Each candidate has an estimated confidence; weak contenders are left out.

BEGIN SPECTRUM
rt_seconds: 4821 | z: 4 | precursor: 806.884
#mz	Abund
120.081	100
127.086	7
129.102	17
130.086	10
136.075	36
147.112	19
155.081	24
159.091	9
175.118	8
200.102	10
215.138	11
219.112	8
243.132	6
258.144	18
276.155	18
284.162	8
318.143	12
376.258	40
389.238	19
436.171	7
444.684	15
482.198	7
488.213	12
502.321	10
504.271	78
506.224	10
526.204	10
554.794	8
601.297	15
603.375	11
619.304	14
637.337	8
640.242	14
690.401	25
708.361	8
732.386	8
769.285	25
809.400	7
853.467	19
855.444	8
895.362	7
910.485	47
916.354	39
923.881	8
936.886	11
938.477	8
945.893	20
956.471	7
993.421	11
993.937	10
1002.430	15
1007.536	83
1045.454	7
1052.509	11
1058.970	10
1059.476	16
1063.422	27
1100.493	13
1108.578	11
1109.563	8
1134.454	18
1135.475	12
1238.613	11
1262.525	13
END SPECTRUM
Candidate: SWDHNEFFAQFAGDHTLLTPGYSTIIEK
P(correct): 99%
Next best: n/a
PTMs: none; Elemental formula: C149H210N36O45; Monoisotopic mass: 3223.5251 Da; Matched intensity: 79%; Source protein: Lysine-specific histone demethylase 1B (Kdm1b, Q8CIG3); Residues: 564-591; Species: Mus musculus; Order taken from the database: S1-H4, F11-H15
Ions assigned: F immonium at 120.081; int PG-CO at 127.086; y1-H2O at 129.102; y1-NH3 at 130.086; Y immonium at 136.075; y1 at 147.112; int PG at 155.081; W immonium at 159.091; int AQ at 200.102; int TL at 215.138; int FA at 219.112; int IE at 243.132; y2-H2O at 258.144; y2 at 276.155; int PGY at 318.143; y3 at 389.238; y4 at 502.321; y9^2+ at 504.271; int PGYST at 506.224; b4 at 526.204; y10^2+ at 554.794; y5 at 603.375; int PGYSTI at 619.304; b5 at 640.242; y6 at 690.401; b6 at 769.285; y7 at 853.467; b15^2+ at 895.362; y8 at 910.485; b7 at 916.354; b16-H2O^2+ at 936.886; b16^2+ at 945.893; b17-H2O^2+ at 993.421; b17^2+ at 1002.430; y9 at 1007.536; b18^2+ at 1058.970; b18^2+ isotope at 1059.476; b8 at 1063.422; b19-H2O^2+ at 1100.493; y10 at 1108.578; b9 at 1134.454; b10 at 1262.525

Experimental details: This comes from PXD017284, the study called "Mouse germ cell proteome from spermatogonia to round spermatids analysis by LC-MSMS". Source organism: Mus musculus. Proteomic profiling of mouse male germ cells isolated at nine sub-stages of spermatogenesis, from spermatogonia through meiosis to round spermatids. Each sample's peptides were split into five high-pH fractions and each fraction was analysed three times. Sample details: material: male germ cells; fraction: fraction 3. Proteins were digested with trypsin. The fragmentation method was HCD, and the measurements were made on Q Exactive HF.